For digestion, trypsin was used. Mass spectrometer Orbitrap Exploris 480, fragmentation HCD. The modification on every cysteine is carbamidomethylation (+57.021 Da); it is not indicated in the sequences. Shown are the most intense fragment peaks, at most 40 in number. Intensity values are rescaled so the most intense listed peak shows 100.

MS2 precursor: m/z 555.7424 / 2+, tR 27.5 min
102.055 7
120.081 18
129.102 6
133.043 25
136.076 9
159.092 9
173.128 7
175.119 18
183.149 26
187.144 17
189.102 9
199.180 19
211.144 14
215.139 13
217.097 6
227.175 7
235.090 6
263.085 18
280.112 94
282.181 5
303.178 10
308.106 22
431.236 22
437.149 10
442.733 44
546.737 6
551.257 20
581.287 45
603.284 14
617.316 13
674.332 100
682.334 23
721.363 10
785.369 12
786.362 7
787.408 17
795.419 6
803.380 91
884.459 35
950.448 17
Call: CFEGWQQR, 0.99
Share of listed intensity explained: 55%
Backbone bonds with an ion: 7 of 7
Neutral mass: 1109.470 Da
Order not shown by the fragments: none
Annotation:
mz,ion
674.332,y5
280.112,a2
803.380,y6
133.043,a1
431.236,y3
308.106,b2
175.119,y1
120.081,imm. F
950.448,y7
617.316,y4
785.369,y6-H2O
437.149,b3
303.178,y2
159.092,imm. W
102.055,imm. E
546.737,precursor-H2O(2+)